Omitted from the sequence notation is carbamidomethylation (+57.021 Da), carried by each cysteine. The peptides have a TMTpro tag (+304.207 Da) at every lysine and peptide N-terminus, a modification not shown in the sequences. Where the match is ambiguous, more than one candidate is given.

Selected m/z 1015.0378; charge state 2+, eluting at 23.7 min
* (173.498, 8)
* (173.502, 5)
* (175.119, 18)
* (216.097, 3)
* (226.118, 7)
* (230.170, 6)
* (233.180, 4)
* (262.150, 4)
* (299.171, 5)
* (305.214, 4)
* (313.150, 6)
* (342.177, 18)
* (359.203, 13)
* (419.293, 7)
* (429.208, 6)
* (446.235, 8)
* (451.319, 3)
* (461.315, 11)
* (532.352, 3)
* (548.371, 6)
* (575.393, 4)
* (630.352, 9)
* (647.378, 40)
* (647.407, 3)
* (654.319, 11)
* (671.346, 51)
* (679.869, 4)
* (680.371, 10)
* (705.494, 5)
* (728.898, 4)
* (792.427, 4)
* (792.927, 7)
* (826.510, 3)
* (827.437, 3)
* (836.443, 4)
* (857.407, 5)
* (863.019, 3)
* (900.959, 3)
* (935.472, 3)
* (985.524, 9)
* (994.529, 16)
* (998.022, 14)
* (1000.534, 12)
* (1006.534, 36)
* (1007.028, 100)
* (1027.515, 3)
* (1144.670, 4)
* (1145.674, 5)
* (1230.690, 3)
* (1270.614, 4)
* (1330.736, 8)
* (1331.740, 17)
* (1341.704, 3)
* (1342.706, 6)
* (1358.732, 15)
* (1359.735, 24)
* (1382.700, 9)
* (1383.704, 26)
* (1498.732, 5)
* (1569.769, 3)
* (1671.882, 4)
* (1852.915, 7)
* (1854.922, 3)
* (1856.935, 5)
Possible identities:
- RADLNQGIGEPQSPSR (very high)
Modifications: only the fixed ones
Calculated mass: 2028.0673 Da
Mass error: -3.1 ppm
Intensity explained: 51%
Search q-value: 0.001
Protein match: EF-hand domain-containing protein D2 (Efhd2, Q4FZY0)
Residues the ladder does not order: L4-Q6, G7-I8, G9-E10, P11-Q12
Interpreted peaks: 175.119 [y1], 216.097 [int QS], 226.118 [int PQ], 262.150 [y2], 299.171 [int QGI], 305.214 [intact tag], 313.150 [int PQS], 342.177 [y3-NH3], 359.203 [y3], 429.208 [y8++], 446.235 [y4], 461.315 [b1], 532.352 [b2], 630.352 [b3-NH3], 647.378 [b3], 654.319 [y6-NH3], 671.346 [y6], 679.869 [b10++], 792.427 [b12++], 792.927 [b12++ iso1], 857.407 [y8], 1006.534 [precursor-NH3++], 1027.515 [y10], 1330.736 [a10], 1341.704 [b10-NH3], 1358.732 [b10], 1359.735 [b10 iso1], 1382.700 [y13]

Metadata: The sample under study is from Rattus norvegicus. Experimental condition: material: whole brain. Digested with trypsin. Fragmentation was carried out by HCD, with Orbitrap Fusion as the instrument.